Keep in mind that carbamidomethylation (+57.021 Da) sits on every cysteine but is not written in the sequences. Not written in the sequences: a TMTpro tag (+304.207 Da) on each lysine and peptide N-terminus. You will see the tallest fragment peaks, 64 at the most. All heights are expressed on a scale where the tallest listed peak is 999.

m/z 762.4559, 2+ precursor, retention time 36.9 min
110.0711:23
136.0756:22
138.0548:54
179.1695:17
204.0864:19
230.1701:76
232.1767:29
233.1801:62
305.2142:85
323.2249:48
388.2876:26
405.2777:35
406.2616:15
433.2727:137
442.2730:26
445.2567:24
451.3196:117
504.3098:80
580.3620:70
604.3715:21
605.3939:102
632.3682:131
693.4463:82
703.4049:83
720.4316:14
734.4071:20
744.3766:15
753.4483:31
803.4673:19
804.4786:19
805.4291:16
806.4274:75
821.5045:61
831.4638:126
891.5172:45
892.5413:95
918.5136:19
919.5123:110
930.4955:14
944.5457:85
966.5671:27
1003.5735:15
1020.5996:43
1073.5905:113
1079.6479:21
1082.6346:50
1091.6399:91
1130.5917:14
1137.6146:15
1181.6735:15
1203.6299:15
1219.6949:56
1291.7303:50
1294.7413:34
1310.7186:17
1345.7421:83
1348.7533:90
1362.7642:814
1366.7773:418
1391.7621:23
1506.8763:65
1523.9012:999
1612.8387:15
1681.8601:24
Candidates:
1) QAQAQLEK, probability 99%
Modifications: only the fixed ones; Molecular formula: C54[13C]14H116N14[15N]4O20; Calculated mass: 1522.8964 Da; Precursor error: +0.5 ppm; Protein: Voltage-dependent L-type calcium channel subunit beta-2 (Cacnb2, Q8VGC3); Organism: Rattus norvegicus; Precursor neutral mass: 1522.897 Da; Stretches of unproven order: none
Peak annotations: y1 = 451.3196, y2 = 580.3620, y3 = 693.4463, y4 = 821.5045, y5 = 892.5413, y6 = 1020.5996, y7 = 1091.6399, b1 = 433.2727, b2 = 504.3098, b3 = 632.3682, b4 = 703.4049, b5 = 831.4638, b6 = 944.5457, b7 = 1073.5905, y4-NH3 = 804.4786, y6-NH3 = 1003.5735, a1 = 405.2777, a3 = 604.3715, a5 = 803.4673, precursor-H2O++ = 753.4483, precursor = 1523.9012, cleaved tag = 305.2142

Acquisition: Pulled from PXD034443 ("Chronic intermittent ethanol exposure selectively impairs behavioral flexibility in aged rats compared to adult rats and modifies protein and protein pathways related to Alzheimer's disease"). Sample from Rattus norvegicus. The sample: material: hippocampus; time: aged (70 weeks old at start); tmt mix: ethanol gavage and water gavage rats; fraction: 24. Proteolysis was carried out with trypsin. The instrument was Q Exactive HF.